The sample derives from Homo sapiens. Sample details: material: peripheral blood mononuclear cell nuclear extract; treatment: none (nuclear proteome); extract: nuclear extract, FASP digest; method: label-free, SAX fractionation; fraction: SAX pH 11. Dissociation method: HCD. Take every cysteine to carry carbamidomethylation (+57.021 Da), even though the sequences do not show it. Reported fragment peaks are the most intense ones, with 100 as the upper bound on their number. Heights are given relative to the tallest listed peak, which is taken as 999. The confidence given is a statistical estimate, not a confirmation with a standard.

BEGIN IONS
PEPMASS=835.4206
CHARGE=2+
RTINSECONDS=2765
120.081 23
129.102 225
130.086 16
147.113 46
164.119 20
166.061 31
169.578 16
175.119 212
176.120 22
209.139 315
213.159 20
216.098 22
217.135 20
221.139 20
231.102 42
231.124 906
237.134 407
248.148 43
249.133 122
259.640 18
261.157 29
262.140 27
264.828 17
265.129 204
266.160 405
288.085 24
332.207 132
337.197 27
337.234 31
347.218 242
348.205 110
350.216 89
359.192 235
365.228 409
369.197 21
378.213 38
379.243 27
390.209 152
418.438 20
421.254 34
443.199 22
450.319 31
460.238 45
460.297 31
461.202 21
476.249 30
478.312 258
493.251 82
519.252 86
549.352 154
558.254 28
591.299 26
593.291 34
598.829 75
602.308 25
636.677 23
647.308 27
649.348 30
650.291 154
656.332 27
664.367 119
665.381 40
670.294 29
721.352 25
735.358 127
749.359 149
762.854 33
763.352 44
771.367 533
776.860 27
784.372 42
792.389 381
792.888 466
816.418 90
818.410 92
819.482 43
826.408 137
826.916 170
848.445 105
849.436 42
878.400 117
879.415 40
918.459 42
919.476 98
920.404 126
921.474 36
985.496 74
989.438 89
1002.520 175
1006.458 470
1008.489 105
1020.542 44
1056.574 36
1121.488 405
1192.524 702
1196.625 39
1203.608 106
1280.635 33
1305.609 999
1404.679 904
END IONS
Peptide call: KHVIADQEVMETNR
Conf.: very strong
Also possible: n/a
Mods: none
Precursor error: +0.8 ppm
Protein match: Pinin (PNN, Q9H307)
Residues: 397-410
Observed mass: 1668.827 Da
Stretches of unproven order: T12-N13
Peak identities: 1305.609 y11; 1404.679 y12; 1192.524 y10; 771.367 y13 2+; 1006.458 y8; 365.228 b3; 237.134 int. HV; 266.160 b2; 1121.488 y9; 209.139 int. HV-CO; 478.312 b4; 347.218 b3-H2O; 175.119 y1; 826.916 precursor-H2O 2+ isotope; 549.352 b5; 650.291 y5; 390.209 y3; 749.359 y6; 826.408 precursor-H2O 2+; 249.133 b2-NH3; 878.400 y7; 348.205 b3-NH3; 989.438 y8-NH3; 350.216 int. HVI; 519.252 y4; 763.352 y13-NH3 2+ isotope; 1020.542 b9; 248.148 b2-H2O; 921.474 b8; 421.254 int. HVIA; 1280.635 b11; 762.854 y13-NH3 2+; 337.234 a3; 460.297 b4-H2O; 450.319 a4; 216.098 int. TN; 176.120 y1 isotope; 461.202 int. VMET; 213.159 int. VI